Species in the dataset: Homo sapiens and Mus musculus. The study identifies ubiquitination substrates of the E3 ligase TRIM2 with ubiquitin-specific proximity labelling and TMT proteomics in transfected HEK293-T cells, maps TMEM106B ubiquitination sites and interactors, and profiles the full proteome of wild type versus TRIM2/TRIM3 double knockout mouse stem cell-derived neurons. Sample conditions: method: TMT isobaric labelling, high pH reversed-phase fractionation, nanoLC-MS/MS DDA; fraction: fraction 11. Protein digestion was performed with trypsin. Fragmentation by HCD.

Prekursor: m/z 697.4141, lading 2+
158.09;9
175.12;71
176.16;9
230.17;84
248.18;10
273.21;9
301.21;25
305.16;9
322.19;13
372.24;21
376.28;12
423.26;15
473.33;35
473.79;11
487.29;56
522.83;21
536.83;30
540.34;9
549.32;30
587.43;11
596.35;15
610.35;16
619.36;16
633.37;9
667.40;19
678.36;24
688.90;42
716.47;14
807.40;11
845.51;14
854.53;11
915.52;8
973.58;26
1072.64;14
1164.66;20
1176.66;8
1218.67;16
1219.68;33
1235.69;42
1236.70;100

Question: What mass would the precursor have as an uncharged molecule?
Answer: Taking the proton mass 1.00728 off the m/z and then multiplying by 2 gives 1392.814 Da.

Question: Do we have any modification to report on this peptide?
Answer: Yes. Modification(s): a TMT 6/10/11-plex tag on the N-terminus and a TMT 6/10/11-plex tag on K1.

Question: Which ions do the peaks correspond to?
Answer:
whole tag: 230.17
y1: 175.12
b4 2+: 487.29
p-NH3 2+: 688.90
y4: 549.32
b5 2+: 536.83
b4: 973.58
y5: 678.36
b6 2+: 610.35
b5: 1072.64
b2: 716.47
b3: 845.51
y2: 322.19
b1: 587.43
y6: 807.40
y1-NH3: 158.09
y2-NH3: 305.16

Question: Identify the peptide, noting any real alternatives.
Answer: (+229.16)-K(+229.16)EEQVFR
Certainty: 99%

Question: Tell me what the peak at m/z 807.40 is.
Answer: Assignment for m/z 807.40: y6, i.e. the last 6 residues (EEQVFR), charge 1+.